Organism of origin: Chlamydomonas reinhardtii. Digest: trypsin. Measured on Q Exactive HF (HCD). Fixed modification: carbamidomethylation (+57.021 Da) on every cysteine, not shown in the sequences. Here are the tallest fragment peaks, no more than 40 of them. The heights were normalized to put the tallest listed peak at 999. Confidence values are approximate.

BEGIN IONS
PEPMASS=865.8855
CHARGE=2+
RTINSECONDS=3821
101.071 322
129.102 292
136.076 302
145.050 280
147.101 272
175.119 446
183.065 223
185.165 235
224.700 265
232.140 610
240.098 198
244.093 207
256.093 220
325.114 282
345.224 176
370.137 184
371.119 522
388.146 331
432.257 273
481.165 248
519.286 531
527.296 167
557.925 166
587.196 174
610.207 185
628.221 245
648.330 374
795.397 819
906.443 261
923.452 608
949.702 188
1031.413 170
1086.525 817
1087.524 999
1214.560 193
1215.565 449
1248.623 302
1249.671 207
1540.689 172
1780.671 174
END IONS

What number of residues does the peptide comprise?
Residues: 15.

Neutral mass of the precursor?
1729.756 Da, the result of (m/z minus 1.00728) times 2.

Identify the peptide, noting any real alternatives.
ESGDQQYQFESSLGR
Confidence in the match: 99%

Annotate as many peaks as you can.
101.071 → Imm-Q
136.076 → Imm-Y
175.119 → y_1
232.140 → y_2
244.093 → internal DQ
256.093 → b_3-H2O
345.224 → y_3
371.119 → b_4-H2O
388.146 → internal SGDQ
432.257 → y_4
519.286 → y_5
628.221 → b_6-NH3
648.330 → y_6
795.397 → y_7
906.443 → y_8-NH3
923.452 → y_8
1086.525 → y_9
1087.524 → y_9 13C
1214.560 → y_10

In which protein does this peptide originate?
Uncharacterized protein (CHLRE_12g511750v5, A8IKV8), residues 179 to 193.